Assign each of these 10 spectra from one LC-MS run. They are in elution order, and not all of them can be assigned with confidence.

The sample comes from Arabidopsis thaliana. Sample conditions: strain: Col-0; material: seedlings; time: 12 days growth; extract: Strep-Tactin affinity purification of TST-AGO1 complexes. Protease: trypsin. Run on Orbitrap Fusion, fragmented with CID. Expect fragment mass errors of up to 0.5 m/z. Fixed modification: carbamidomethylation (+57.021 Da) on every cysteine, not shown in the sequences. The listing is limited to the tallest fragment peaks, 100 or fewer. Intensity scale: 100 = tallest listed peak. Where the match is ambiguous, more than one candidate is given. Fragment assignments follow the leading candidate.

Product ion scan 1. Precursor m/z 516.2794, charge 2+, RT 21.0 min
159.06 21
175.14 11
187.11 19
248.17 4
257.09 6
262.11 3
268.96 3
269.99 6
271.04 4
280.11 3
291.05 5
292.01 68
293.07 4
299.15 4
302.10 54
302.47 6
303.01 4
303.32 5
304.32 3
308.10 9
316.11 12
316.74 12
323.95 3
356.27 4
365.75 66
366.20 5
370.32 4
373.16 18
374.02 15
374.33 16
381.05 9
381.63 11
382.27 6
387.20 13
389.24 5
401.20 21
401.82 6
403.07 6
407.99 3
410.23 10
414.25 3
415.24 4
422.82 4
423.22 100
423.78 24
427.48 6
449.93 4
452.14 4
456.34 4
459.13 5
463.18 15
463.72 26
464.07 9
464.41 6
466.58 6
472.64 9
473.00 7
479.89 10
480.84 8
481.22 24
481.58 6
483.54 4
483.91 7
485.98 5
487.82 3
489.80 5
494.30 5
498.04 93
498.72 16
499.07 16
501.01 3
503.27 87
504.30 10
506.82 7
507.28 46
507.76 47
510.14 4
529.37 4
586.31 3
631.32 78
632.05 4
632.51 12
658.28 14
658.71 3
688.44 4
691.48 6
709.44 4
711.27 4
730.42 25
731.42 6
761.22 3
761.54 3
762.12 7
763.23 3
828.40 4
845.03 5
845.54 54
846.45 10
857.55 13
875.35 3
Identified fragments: y7++ = 423.22; y4+ = 503.27; y5+ = 631.32; y6++ = 365.75; y7+ = 845.54; b3+ = 302.10; parent-H2O++ = 507.76; y6+ = 730.42; a2+ = 159.06; b4+ = 401.20; b2+ = 187.11; a4+ = 373.16; b6+ = 658.28; b8+ = 857.55; y5++ = 316.11; y1+ = 175.14; y4+ 13C = 504.30; y7+ 13C = 846.45; y6+ 13C = 731.42; b5+ = 529.37; y7-NH3+ = 828.40
Rank 1: SVDVKEAQR - 0.99
Calculated mass: 1030.5407 Da
Precursor mass error: +3.4 ppm
Stretches of unproven order: S1-V2, A7-Q8

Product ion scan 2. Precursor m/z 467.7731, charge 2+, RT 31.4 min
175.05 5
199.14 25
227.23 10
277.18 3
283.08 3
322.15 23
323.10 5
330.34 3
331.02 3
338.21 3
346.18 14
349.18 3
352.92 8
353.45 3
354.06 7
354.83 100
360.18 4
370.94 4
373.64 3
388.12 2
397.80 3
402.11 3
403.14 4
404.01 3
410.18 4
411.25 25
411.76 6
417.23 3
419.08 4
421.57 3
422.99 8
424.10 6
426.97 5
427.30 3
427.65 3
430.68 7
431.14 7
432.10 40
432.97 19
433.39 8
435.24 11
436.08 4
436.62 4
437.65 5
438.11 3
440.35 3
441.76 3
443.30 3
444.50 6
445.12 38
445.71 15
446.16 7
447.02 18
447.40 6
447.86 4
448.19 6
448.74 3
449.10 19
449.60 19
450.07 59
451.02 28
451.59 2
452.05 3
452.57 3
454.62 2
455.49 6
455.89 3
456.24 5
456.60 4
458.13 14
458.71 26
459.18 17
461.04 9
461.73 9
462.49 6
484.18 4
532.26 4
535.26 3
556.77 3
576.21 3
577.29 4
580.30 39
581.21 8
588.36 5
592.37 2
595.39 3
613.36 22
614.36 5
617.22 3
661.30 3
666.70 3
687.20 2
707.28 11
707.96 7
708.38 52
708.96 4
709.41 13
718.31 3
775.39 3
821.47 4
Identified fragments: y5++ = 354.83; y5+ = 708.38; y4+ = 580.30; parent-H2O++ = 458.71; a2+ = 199.14; y6++ = 411.25; y2+ = 322.15; b5+ = 613.36; b2+ = 227.23; y4+ 13C = 581.21; b5+ 13C = 614.36; y1+ = 175.05; y6+ = 821.47; b5-H2O+ = 595.39; b3-NH3+ = 338.21
Rank 1: LLKEEFR - 0.99
Calculated mass: 933.5284 Da
Precursor mass error: +3.5 ppm
Stretches of unproven order: none

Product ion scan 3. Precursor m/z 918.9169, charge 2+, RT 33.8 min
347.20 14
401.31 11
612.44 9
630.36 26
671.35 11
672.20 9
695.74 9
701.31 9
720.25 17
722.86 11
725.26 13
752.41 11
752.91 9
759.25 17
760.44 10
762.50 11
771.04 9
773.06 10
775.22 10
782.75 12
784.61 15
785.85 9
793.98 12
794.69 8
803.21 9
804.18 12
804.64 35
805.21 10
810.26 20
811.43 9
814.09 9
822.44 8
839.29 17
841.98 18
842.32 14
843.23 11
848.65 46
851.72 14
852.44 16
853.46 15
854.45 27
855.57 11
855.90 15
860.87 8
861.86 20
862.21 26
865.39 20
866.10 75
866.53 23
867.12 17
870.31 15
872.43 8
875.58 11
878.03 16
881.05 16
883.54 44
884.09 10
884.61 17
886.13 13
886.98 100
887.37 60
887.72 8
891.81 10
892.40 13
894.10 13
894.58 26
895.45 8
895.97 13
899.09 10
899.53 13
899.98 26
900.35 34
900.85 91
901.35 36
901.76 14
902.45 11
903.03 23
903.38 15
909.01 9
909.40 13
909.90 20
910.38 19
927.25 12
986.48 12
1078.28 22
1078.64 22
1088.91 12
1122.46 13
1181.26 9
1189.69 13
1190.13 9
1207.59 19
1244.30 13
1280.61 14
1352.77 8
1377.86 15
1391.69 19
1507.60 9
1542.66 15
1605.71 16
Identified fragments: y16++ = 883.54; b6+ = 630.36; y10+ = 1078.64; parent-H2O++ = 909.90; y13+ = 1391.69; y11+ = 1207.59; b15+ = 1605.71; y3+ = 347.20; y7+ = 760.44; b6-H2O+ = 612.44
Rank 1: AMKDAIEGM(ox)NGQDLDGR - 0.90
Calculated mass: 1835.8142 Da
Precursor mass error: +2.7 ppm
Stretches of unproven order: M2-D4, A5-I6, G8-N10, G11-L14, G16-R17

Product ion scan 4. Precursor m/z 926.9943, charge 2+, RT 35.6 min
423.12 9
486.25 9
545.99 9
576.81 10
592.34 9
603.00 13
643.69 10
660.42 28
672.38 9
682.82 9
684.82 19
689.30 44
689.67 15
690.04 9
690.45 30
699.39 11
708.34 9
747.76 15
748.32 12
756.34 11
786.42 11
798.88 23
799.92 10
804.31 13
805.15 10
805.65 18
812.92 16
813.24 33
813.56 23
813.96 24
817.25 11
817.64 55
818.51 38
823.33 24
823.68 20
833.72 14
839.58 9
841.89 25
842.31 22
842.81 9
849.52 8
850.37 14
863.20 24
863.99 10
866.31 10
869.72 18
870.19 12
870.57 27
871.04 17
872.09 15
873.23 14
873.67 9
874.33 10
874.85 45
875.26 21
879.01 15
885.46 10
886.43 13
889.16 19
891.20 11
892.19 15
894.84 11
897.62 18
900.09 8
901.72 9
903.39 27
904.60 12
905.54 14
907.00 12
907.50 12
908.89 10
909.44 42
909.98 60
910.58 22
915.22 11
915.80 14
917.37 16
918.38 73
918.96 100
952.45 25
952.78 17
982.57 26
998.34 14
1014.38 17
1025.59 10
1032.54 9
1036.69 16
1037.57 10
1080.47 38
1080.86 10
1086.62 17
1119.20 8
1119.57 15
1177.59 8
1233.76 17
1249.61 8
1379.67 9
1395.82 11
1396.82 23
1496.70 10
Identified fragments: parent-NH3++ = 918.96; parent-H2O++ = 918.38; y7+ = 817.64; y6+ = 689.30; b9-H2O+ = 903.39; y12+ = 1395.82; y6-NH3+ = 672.38; y5+ = 592.34
Rank 1: AVSTVYNGEDKPGFLKK - 0.99
Calculated mass: 1851.9731 Da
Precursor mass error: +0.5 ppm
Stretches of unproven order: A1-V5, Y6-D10, G13-K17

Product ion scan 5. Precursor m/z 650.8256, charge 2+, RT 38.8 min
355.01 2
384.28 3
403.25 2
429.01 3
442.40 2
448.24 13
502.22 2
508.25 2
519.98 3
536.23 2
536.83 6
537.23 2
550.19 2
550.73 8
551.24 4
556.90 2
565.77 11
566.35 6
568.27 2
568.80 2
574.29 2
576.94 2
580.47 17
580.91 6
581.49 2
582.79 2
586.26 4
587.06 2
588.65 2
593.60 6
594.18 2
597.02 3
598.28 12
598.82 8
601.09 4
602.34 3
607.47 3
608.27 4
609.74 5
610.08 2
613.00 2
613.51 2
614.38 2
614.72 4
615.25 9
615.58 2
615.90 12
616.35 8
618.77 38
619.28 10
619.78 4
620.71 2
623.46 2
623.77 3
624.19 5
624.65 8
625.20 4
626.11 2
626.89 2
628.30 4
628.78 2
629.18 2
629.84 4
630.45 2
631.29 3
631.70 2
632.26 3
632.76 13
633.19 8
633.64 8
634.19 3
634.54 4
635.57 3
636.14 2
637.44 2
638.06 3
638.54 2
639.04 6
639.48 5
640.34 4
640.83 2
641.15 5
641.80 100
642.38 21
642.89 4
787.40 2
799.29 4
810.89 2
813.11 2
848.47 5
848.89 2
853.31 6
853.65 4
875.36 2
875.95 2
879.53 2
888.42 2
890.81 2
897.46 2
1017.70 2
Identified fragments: parent-H2O++ = 641.80; y4+ = 448.24; y11-H2O++ = 598.28; y10++ = 550.73; y7+ = 799.29
Rank 1: SIGMIDHVPGM(ox)K - 0.70; alternatively something else - 0.30

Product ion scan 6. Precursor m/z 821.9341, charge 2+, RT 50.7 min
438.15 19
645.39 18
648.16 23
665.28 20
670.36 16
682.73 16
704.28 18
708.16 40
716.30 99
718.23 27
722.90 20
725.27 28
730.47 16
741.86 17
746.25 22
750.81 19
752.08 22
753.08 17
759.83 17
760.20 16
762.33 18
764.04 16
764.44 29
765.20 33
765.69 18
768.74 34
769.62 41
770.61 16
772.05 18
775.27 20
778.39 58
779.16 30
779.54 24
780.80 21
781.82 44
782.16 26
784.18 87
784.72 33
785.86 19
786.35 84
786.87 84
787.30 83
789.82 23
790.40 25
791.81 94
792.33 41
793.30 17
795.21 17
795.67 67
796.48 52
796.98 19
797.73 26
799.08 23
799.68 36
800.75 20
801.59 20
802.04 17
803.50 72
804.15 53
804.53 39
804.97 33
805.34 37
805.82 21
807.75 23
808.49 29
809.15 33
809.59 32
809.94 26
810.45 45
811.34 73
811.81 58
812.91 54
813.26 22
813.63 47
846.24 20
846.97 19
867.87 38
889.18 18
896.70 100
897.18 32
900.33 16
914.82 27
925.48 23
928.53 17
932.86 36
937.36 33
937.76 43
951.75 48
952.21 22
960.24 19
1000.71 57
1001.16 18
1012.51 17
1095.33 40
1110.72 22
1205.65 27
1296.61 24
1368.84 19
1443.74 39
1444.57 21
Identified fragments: y13++ = 786.35; y6+ = 778.39; y12+ = 1443.74; b11+ = 1205.65; b7+ = 718.23; y11+ = 1296.61; y7+ = 925.48; y9+ = 1110.72; parent-H2O++ = 813.26; y12+ 13C = 1444.57; y5+ = 665.28; b12+ = 1368.84; y3+ = 438.15
Rank 1: AKFGENAFLNIYQK - 0.90
Calculated mass: 1641.8515 Da
Precursor mass error: +1.3 ppm
Stretches of unproven order: G4-E5, N6-A7, N10-I11, Q13-K14

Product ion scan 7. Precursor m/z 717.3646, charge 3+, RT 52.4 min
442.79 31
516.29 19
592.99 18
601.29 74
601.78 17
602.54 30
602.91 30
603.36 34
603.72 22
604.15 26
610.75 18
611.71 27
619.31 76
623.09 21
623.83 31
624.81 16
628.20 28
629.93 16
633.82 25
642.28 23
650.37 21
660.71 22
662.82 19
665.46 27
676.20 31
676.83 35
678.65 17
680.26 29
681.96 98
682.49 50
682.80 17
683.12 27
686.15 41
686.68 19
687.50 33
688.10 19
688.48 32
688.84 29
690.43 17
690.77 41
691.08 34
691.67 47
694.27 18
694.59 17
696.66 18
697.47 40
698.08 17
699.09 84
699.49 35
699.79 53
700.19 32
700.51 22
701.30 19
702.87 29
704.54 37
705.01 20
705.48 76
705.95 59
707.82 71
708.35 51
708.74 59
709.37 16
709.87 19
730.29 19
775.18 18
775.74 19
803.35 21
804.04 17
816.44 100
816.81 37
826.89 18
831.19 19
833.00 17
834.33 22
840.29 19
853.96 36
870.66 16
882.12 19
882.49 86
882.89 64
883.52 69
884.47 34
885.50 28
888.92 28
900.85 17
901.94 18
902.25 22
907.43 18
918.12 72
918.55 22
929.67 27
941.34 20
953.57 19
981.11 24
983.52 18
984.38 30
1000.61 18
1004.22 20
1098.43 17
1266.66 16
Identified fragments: y16++ = 882.49; y5+ = 601.29; y17++ = 918.12; b13++ = 682.49; y15++ = 853.96; b12++ = 633.82; y14++ = 803.35; y6+ or y13++ = 730.29; y18++ or a9+ = 983.52; b10+ = 1098.43; b12+ = 1266.66
Rank 1: SPMAGTFYRSPAPGEPPFIK - 0.90
Calculated mass: 2149.0666 Da
Precursor mass error: +2.5 ppm
Stretches of unproven order: S1-M3, F7-S10, P11-A12, G14-E15, P16-K20

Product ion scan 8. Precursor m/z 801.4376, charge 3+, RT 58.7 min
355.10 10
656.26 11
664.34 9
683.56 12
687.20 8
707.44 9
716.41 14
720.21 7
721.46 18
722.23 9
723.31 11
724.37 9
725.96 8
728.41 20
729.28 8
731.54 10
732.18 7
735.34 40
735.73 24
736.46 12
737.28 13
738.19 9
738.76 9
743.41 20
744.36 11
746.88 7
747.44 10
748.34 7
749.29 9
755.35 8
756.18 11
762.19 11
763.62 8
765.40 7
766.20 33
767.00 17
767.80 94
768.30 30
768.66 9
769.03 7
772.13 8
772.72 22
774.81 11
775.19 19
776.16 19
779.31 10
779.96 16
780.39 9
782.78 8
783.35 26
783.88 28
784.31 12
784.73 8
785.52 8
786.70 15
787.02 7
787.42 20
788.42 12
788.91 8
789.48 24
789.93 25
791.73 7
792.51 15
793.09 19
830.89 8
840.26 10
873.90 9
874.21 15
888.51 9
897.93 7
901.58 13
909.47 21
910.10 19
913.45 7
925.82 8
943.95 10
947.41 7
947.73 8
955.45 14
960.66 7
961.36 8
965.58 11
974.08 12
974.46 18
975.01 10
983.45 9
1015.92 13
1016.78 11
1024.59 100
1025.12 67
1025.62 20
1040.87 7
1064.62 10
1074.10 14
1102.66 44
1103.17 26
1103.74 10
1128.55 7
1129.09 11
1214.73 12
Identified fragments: y17++ = 1024.59; y20+++ = 767.80; y19++ = 1102.66; y19+++ = 735.34; y15++ = 909.47; y12++ = 728.41; y13++ = 792.51; y14++ = 874.21; y18++ = 1074.10; y7+ = 901.58; y10+ = 1214.73; y16++ = 974.08; b7+ = 656.26; b17++ = 943.95; b4+ = 355.10; b19++ = 1064.62; y11++ = 664.34; b20++ = 1128.55; b9+ = 947.41
Rank 1: TPGVTEAYQKIEALEQQIKQK - 0.99
Calculated mass: 2401.2853 Da
Precursor mass error: +2.4 ppm
Stretches of unproven order: E12-L14, E15-Q17, I18-K19

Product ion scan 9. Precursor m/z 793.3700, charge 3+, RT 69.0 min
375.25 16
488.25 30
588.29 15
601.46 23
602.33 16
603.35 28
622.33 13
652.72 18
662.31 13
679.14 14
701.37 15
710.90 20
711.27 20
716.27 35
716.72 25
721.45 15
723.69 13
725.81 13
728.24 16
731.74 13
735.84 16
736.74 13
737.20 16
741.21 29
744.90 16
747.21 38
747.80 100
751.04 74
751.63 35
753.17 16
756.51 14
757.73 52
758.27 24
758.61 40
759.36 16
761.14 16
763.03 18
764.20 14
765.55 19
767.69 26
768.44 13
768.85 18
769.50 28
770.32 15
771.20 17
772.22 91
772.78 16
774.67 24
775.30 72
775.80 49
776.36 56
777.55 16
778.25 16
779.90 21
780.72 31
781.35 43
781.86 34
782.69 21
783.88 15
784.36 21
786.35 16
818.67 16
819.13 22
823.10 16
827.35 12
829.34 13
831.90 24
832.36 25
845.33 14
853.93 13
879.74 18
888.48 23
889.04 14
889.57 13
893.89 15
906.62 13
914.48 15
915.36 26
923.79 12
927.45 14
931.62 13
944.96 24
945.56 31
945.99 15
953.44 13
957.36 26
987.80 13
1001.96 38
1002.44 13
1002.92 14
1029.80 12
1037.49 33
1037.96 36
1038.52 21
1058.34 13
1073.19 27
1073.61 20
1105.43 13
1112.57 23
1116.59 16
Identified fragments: b15++ = 775.30; b20++ = 1037.96; y7+ = 716.27; y6+ = 603.35; b21++ = 1073.19; b16++ = 831.90; b17++ = 888.48; b22++ = 1116.59; b10+ = 914.48; b9+ = 827.35
Rank 1: VLGQGDADASDCMNDILAQVASK - 0.90
Calculated mass: 2377.0890 Da
Precursor mass error: -0.3 ppm
Stretches of unproven order: V1-A9, D11-D15, A18-V20

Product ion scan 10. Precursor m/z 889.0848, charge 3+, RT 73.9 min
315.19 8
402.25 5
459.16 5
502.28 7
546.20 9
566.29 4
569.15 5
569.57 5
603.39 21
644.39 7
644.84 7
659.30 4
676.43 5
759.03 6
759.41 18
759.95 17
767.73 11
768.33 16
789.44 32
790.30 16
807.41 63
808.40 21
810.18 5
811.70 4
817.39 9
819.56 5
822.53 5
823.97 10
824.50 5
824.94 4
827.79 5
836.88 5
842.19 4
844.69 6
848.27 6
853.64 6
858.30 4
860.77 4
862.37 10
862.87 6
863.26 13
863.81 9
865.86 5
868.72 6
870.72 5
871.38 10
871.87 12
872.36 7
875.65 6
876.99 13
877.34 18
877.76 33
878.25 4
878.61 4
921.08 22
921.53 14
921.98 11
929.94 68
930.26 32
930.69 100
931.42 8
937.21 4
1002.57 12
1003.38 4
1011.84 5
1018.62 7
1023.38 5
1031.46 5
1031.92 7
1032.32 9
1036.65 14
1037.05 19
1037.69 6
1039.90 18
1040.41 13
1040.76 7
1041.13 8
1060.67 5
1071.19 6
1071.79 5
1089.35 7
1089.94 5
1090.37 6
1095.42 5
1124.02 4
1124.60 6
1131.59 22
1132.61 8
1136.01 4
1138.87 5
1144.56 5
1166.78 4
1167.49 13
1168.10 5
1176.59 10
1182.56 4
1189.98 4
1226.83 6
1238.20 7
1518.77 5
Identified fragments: b21++ or y21++ = 1039.90; y16++ = 767.73; y10+ = 1032.32; b16++ or a7+ = 817.39; b23++ = 1168.10; b9+ = 1031.46; b4+ = 459.16
Rank 1: TIDEEKEEGTDGGGTNGAMANRTIAK - 0.90
Calculated mass: 2664.2297 Da
Precursor mass error: +1.1 ppm
Stretches of unproven order: T1-E4, E5-G9, D11-N16, G17-T23, I24-K26